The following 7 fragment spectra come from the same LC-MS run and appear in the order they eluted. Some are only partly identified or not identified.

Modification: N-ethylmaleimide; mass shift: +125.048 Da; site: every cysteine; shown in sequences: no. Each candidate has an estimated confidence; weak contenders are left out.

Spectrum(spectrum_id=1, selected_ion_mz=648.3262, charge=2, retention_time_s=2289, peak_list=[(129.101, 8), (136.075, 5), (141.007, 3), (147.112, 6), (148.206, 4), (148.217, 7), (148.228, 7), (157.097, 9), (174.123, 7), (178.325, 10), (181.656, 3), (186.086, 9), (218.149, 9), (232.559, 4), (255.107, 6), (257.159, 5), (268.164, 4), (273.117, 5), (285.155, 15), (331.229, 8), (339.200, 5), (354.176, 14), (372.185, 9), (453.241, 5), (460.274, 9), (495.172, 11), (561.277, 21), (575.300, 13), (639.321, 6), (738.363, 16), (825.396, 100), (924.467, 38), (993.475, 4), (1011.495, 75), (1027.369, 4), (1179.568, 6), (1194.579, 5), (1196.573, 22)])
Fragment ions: 147.112 y1, 218.149 y2, 331.229 y3, 460.274 y4, 575.300 y5, 738.363 y6, 825.396 y7, 924.467 y8, 1011.495 y9, 1196.573 y11, 157.097 b2, 285.155 b3, 372.185 b4, 993.475 y9-H2O, 561.277 y10-H2O^2, 354.176 b4-H2O, 453.241 b5-H2O, 129.101 a2, 257.159 a3, 639.321 precursor-H2O^2, 186.086 int. GQ, 255.107 int. GQS-H2O, 273.117 int. GQS, 495.172 int. SYDE, 136.075 Y immonium
Matches:
- VGQSVSYDEIAK | 0.99
Elemental formula: C56H90N14O21; Matched intensity: 86%; Residues the ladder does not order: none

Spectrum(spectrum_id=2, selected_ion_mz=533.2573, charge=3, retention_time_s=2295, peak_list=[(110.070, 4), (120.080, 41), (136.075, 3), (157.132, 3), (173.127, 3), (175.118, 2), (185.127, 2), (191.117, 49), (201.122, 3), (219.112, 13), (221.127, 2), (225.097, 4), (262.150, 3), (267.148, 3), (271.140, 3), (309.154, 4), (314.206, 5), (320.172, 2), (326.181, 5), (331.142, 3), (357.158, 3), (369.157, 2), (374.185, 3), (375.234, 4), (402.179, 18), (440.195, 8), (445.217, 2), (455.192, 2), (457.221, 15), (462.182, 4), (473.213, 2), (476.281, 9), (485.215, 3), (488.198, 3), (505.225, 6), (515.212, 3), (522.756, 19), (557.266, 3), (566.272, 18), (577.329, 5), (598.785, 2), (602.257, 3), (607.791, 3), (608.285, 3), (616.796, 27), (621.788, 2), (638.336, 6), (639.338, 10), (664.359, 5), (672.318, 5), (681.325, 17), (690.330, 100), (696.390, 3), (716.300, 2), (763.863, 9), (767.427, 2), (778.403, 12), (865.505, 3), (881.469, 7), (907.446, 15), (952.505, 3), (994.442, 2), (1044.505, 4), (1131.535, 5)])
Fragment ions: 175.118 y1, 262.150 y2, 375.234 y3, 476.281 y4, 577.329 y5, 664.359 y6, 778.403 y7, 907.446 y8, 1044.505 y9, 522.756 y9^2, 1131.535 y10, 566.272 y10^2, 616.796 y11^2, 690.330 y12^2, 763.863 y13^2, 219.112 b2, 445.217 y8-H2O^2, 557.266 y10-H2O^2, 607.791 y11-H2O^2, 608.285 y11-NH3^2, 681.325 y12-H2O^2, 191.117 a2, 173.127 int. LS-CO, 201.122 int. LS, 225.097 int. SH, 473.213 int. FTSH, 110.070 H immonium, 120.080 F immonium
Matches:
- AFFTSHENSTTLSR | 0.99
Elemental formula: C69H104N20O24; Matched intensity: 71%; Residues the ladder does not order: none

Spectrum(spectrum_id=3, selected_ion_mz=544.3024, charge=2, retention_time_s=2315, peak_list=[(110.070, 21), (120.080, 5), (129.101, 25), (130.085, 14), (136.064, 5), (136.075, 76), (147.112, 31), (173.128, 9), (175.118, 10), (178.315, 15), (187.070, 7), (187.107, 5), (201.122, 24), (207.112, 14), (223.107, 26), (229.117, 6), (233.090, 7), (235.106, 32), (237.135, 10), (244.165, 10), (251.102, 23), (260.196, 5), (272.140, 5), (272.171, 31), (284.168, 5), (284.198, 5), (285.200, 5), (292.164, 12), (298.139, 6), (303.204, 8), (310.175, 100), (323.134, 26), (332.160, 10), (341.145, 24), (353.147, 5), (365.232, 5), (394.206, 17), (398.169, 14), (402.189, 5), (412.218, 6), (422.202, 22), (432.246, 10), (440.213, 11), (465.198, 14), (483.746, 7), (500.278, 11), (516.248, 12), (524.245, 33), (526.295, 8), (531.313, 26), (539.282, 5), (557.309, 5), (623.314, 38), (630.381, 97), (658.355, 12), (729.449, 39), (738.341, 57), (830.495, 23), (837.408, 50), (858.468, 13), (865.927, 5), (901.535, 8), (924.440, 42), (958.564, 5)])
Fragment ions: 147.112 y1, 303.204 y3, 432.246 y4, 531.313 y5, 630.381 y6, 729.449 y7, 365.232 y7^2, 830.495 y8, 901.535 y9, 958.564 y10, 187.070 b2, 129.101 y1-H2O, 130.085 y1-NH3, 341.145 b4-H2O, 440.213 b5-H2O, 539.282 b6-H2O
Matches:
- EGATVVVEGVK | 0.99
Elemental formula: C47H82N12O17; Matched intensity: 28%; Residues the ladder does not order: G9-V10

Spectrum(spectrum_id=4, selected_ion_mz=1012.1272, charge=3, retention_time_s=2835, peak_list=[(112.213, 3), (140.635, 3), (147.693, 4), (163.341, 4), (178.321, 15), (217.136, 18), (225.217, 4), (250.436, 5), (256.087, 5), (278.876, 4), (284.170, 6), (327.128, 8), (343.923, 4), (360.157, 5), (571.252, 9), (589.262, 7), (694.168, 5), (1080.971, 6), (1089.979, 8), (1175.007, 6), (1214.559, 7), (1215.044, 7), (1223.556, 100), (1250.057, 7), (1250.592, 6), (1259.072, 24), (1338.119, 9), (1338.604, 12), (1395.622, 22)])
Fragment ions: 284.170 y2, 1089.979 y21^2, 1223.556 y24^2, 1259.072 y25^2, 1338.119 y27^2, 1395.622 y28^2, 360.157 b3, 589.262 b6, 1080.971 y21-H2O^2, 1214.559 y24-H2O^2, 1215.044 y24-NH3^2, 1250.057 y25-H2O^2, 571.252 b6-H2O, 217.136 a2
Matches:
- MLDGTAPAVEEGQVHGPSIESSAGGEEDHK | 0.60

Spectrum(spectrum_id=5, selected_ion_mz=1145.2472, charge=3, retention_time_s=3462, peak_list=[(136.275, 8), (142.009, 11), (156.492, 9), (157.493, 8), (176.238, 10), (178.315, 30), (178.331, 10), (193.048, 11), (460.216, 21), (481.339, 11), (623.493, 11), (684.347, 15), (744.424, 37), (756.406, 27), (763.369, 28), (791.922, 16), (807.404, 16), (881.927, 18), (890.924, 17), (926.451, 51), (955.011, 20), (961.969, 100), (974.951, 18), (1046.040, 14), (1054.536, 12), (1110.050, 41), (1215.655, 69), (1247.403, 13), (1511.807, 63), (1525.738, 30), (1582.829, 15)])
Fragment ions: 744.424 y7, 1215.655 y12, 1511.807 y15, 756.406 y15^2, 1582.829 y16, 791.922 y16^2, 955.011 y20^2, 460.216 b4, 807.404 b7, 1525.738 b14, 763.369 b14^2, 890.924 b17^2, 926.451 b18^2, 961.969 b19^2, 1110.050 b22^2, 881.927 b17-H2O^2
Matches:
- RSSEPHIFASLDNAPSAAAPAQPTSSVPVQTATK | 0.60

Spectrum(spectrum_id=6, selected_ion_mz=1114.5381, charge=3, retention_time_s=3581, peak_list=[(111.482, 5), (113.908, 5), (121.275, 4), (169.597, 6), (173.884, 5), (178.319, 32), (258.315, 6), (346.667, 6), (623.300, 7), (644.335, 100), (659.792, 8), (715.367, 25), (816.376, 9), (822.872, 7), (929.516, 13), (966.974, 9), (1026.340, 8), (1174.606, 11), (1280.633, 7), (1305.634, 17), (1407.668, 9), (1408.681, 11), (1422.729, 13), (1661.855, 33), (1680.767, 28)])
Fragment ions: 715.367 y7, 929.516 y9, 1174.606 y12, 1422.729 y14, 1661.855 y17, 644.335 b6, 1680.767 b18, 659.792 b14-H2O^2, 1305.634 b28-NH3^2
Matches:
- RLATDSTSDGSSASASSVPAATFSSATLAPPSSTR | 0.60

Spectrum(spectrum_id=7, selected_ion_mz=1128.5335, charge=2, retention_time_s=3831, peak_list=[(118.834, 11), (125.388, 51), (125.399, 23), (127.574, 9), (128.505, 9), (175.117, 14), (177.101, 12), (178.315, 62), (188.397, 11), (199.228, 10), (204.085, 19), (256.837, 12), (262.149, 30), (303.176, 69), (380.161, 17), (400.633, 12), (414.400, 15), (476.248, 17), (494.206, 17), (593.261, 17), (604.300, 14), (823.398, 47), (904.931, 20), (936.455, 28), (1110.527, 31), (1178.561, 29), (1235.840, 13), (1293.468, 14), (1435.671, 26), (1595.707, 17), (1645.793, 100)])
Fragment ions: 175.117 y1, 262.149 y2, 476.248 y4, 604.300 y6, 936.455 y9, 1178.561 y11, 1435.671 y13, 1645.793 y15, 823.398 y15^2, 904.931 y16^2, 593.261 b6-H2O, 177.101 a2
Matches:
- FGGVSYPIQENQFNAGAVDSR | 0.90
Elemental formula: C99H146N28O33; Matched intensity: 46%; Taxon: Rhodotorula toruloides; Residues the ladder does not order: F1-S5, P7-I8, Q9-E10, N11-Q12, F13-A15, G16-A17, V18-D19

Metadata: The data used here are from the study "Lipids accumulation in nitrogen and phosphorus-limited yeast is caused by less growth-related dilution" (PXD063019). The study covers Yarrowia lipolytica and Rhodotorula toruloides. Conditions of this sample: strain: IFO0880; material: cells; method: label-free data-dependent acquisition, Orbitrap Fusion Lumos. Digestion: trypsin. Fragmentation method: HCD.